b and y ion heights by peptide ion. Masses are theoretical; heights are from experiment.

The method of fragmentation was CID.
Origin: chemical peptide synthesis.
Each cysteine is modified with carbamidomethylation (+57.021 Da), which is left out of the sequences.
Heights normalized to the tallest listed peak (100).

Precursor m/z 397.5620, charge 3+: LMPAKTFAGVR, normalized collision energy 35
'175.119','1' y1
'201.627','1' y4^2
'245.132','13' b2
'271.162','1' b5^2
'274.187','1' y2
'275.161','1' y5^2
'321.686','1' b6^2
'325.685','1' y6^2
'331.209','1' y3
'389.732','1' y7^2
'395.220','1' b7^2
'402.246','1' y4
'413.222','1' b4
'425.251','1' y8^2
'430.739','1' b8^2
'473.777','100' y9^2
'539.297','1' y10^2
'541.317','1' b5
'549.314','1' y5
'642.364','1' b6
'650.362','1' y6
'789.433','1' b7
'917.491','1' b9

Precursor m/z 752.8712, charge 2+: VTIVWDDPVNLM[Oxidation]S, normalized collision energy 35
'253.085','12' y2
'314.207','8' b3
'366.169','9' y3
'413.276','37' b4
'480.212','25' y4
'579.281','4' y5
'599.355','25' b5
'676.333','80' y6
'714.382','39' b6
'791.360','45' y7
'829.409','100' b7
'906.387','36' y8
'926.462','2' b8
'1025.530','45' b9
'1092.467','62' y9
'1139.573','24' b10
'1191.535','19' y10
'1252.657','40' b11
'1304.619','1' y11
'1405.667','1' y12

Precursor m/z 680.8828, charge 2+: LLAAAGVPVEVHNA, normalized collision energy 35
'204.098','1' y2
'227.175','2' b2
'298.213','3' b3
'341.157','4' y3
'369.250','4' b4
'383.198','1' y7^2
'440.225','11' y4
'440.287','11' b5
'461.243','1' y9^2
'497.308','5' b6
'532.280','1' y11^2
'569.268','6' y5
'579.338','7' b12^2
'596.377','54' b7
'624.341','2' y13^2
'668.336','2' y6
'693.429','1' b8
'765.389','100' y7
'792.498','2' b9
'864.457','8' y8
'921.479','29' y9
'921.540','29' b10
'992.516','10' y10
'1020.609','2' b11
'1063.553','4' y11
'1134.590','3' y12
'1157.668','1' b12

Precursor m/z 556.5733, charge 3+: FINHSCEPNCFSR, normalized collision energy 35
'175.119','3' y1
'205.113','1' y3^2
'256.634','1' b4^2
'261.160','8' b2
'262.151','7' y2
'285.129','2' y4^2
'300.150','1' b5^2
'342.150','2' y5^2
'375.203','1' b3
'380.166','3' b6^2
'390.677','100' y6^2
'409.219','17' y3
'444.687','27' b7^2
'455.198','2' y7^2
'493.213','12' b8^2
'512.262','7' b4
'535.213','12' y8^2
'550.235','16' b9^2
'569.250','19' y4
'578.729','1' y9^2
'599.294','4' b5
'630.250','17' b10^2
'647.259','2' y10^2
'683.293','13' y5
'704.280','53' y11^2
'747.300','2' b12^2
'759.324','6' b6
'760.822','8' y12^2
'780.346','53' y6
'888.367','44' b7
'909.388','3' y7
'985.420','1' b8
'1069.419','1' y8
'1099.463','1' b9
'1156.451','1' y9
'1259.493','1' b10

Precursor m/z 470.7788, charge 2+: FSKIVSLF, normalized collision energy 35
'166.086','47' y1
'235.108','8' b2
'279.170','13' y2
'288.181','1' b5^2
'331.697','1' b6^2
'363.203','3' b3
'366.202','21' y3
'388.239','25' b7^2
'397.245','2' y7^2
'465.271','1' y4
'476.287','3' b4
'575.355','45' b5
'578.355','3' y5
'662.387','15' b6
'706.450','18' y6
'775.471','100' b7
'793.482','6' y7

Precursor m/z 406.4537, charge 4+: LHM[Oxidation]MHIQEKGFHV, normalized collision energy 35
'118.086','2' y1
'126.079','1' b2^2
'128.076','1' y2^2
'196.448','1' y5^3
'199.596','1' b3^2
'201.610','1' y3^2
'230.121','6' y4^2
'239.462','1' y6^3
'251.150','34' b2
'255.145','5' y2
'260.461','1' b6^3
'265.117','1' b4^2
'282.149','1' y7^3
'294.169','7' y5^2
'303.147','1' b7^3
'319.843','20' y8^3
'333.646','9' b5^2
'346.162','2' b8^3
'365.530','15' y9^3
'390.188','4' b6^2
'407.867','1' b10^3
'409.210','1' y10^3
'422.719','5' y7^2
'454.217','10' b7^2
'458.222','94' y11^3
'459.235','43' y4
'479.261','24' y8^2
'503.908','100' y12^3
'518.739','10' b8^2
'529.226','4' b4
'547.791','10' y9^2
'582.786','7' b9^2
'587.330','4' y5
'611.297','1' b10^2
'613.311','3' y10^2
'666.285','7' b5
'686.829','3' y11^2
'716.373','3' y6
'753.361','1' b12^2
'755.358','1' y12^2
'779.369','2' b6
'844.431','1' y7
'907.428','1' b7
'957.515','1' y8
'1036.470','1' b8
'1094.574','1' y9

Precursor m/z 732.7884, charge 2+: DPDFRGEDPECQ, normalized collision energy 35
'213.087','1' b2
'307.107','17' y2
'328.114','5' b3
'409.177','1' b7^2
'436.150','1' y3
'466.691','1' b8^2
'475.182','3' b4
'495.701','1' y8^2
'515.217','5' b9^2
'533.202','79' y4
'569.235','2' y9^2
'579.739','3' b10^2
'626.749','3' y10^2
'631.283','15' b5
'648.229','21' y5
'659.754','40' b11^2
'675.275','9' y11^2
'688.305','3' b6
'777.272','1' y6
'817.348','39' b7
'834.293','13' y7
'932.374','100' b8
'990.395','9' y8
'1029.427','3' b9
'1137.463','6' y9
'1158.470','27' b10
'1252.490','1' y10
'1318.500','19' b11
'1349.543','1' y11

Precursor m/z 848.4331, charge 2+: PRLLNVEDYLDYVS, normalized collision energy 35
'254.161','2' b2
'367.245','2' b3
'368.182','1' y3
'469.259','1' b8^2
'480.329','5' b4
'483.209','1' y4
'550.790','4' b9^2
'594.372','10' b5
'596.293','2' y5
'607.332','3' b10^2
'664.846','68' b11^2
'693.441','13' b6
'746.378','100' b12^2
'759.356','4' y6
'795.912','61' b13^2
'822.483','14' b7
'874.383','1' y7
'937.510','25' b8
'1003.425','2' y8
'1100.573','13' b9
'1102.494','1' y9
'1213.658','19' b10
'1216.537','1' y10
'1328.684','25' b11
'1329.621','12' y11
'1442.705','1' y12
'1491.748','11' b12
'1590.816','1' b13
'1598.806','1' y13

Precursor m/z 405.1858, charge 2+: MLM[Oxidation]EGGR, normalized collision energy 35
'175.119','14' y1
'232.140','5' y2
'245.132','27' b2
'283.124','14' y5^2
'289.162','37' y3
'339.666','39' y6^2
'392.167','38' b3
'418.204','67' y4
'521.210','18' b4
'565.240','100' y5
'578.231','7' b5
'635.253','7' b6
'678.324','20' y6

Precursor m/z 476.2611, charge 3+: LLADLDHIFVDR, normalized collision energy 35
'175.119','1' y1
'195.111','1' y3^2
'227.175','7' b2
'268.645','1' y4^2
'290.146','1' y2
'298.213','1' b3
'325.187','1' y5^2
'389.214','1' y3
'389.708','1' b7^2
'393.716','1' y6^2
'413.239','1' b4
'446.250','1' b8^2
'451.230','1' y7^2
'507.772','2' y8^2
'519.785','1' b9^2
'526.324','1' b5
'536.283','1' y4
'565.285','6' y9^2
'600.804','100' y10^2
'626.832','1' b11^2
'641.350','1' b6
'649.367','1' y5
'657.346','6' y11^2
'778.409','1' b7
'786.426','1' y6
'891.493','1' b8
'901.453','1' y7
'1014.537','1' y8
'1038.562','1' b9
'1129.564','1' y9